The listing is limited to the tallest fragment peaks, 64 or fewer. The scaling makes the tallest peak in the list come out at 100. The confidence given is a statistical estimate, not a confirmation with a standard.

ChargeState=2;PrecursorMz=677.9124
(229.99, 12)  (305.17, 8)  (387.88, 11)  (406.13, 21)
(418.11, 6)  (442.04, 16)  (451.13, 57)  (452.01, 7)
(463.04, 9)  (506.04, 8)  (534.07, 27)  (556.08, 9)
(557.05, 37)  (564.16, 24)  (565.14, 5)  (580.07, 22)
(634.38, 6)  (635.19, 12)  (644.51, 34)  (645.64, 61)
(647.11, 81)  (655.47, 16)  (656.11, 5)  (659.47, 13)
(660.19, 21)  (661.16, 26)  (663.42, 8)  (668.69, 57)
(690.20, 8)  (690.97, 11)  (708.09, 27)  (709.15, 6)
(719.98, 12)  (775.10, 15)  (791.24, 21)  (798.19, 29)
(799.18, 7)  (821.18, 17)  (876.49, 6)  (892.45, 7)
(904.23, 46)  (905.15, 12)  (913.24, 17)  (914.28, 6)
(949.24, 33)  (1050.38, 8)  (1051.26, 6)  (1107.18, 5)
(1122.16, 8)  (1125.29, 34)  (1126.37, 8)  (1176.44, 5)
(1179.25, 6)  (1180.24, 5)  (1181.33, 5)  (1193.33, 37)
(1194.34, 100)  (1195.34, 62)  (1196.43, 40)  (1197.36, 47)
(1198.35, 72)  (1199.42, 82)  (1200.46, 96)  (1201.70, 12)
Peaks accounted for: 406.13 [b1+]; 451.13 [y1+]; 452.01 [y1+ iso1]; 463.04 [b2+]; 506.04 [a3+]; 534.07 [b3+]; 580.07 [y2+]; 647.11 [b4+]; 668.69 [precursor-H2O++]; 690.20 [y3-H2O+]; 708.09 [y3+]; 709.15 [y3+ iso1]; 775.10 [b5+]; 821.18 [y4+]; 892.45 [y5+]; 904.23 [b6+]; 905.15 [b6+ iso1]; 949.24 [y6+]
Suggested sequence: [+304.2071]-TGAIQEK[+304.2071] (confidence 0.99)
Modifications: a TMTpro tag on the N-terminus and a TMTpro tag on K7
Calculated mass: 1353.8113 Da
Mass error: -0.8 ppm
Intensity explained: 30%
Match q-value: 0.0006
Order taken from the database: none

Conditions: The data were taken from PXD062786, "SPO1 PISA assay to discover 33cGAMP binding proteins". Taxonomy: Bacillus phage SPO1. Infected lysate plus ligand (200 µM) heated 48–58 °C; soluble fraction reduced, alkylated, precipitated, trypsin/LysC digested, TMTpro 16-plex labelled, pooled, high-pH fractionated (6); Orbitrap Eclipse with FAIMS, 180-min nanoLC, SPS-MS3 quantification. Recorded for this sample: material: phage-infected cell lysate; extract: soluble protein after heat treatment (PISA); multiplexed conditions: buffer control, 3′3′-cGAMP 200 µM, 3′3′-cGG 200 µM; heat gradient 48–58 °C. The digest was prepared with trypsin. Fragment spectra were generated by CID and measured on Orbitrap Eclipse. Fragment tolerance: 0.5 m/z.